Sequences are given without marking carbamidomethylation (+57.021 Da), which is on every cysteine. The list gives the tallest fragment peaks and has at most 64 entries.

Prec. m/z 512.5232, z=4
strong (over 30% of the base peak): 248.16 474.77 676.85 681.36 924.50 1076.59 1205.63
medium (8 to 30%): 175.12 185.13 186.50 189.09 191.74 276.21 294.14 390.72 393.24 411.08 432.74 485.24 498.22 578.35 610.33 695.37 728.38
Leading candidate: QNLEPLFEQYINNLRR
ID confidence: 0.90
Modified residues: none | Formula: C91H143N27O27 | Monoisotopic mass: 2046.0647 Da | Intensity explained: 53% | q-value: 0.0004
Assigned peaks: y10^2+ = 676.85; y8 = 1076.59; y9 = 1205.63; y7^2+ = 474.77; y6^2+ = 393.24; b6 = 695.37; b4 = 485.24; y1 = 175.12

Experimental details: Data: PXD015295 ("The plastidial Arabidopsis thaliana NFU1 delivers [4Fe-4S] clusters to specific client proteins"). Origin (species): Arabidopsis thaliana. Conditions of this sample: material: seedlings; time: 14 days; extract: anti-GFP co-immunoprecipitate. Proteolysis was carried out with trypsin. Instrument = Q Exactive. These are deconvoluted peaks, so an ion of higher charge, the precursor included, can appear at its 1+ m/z.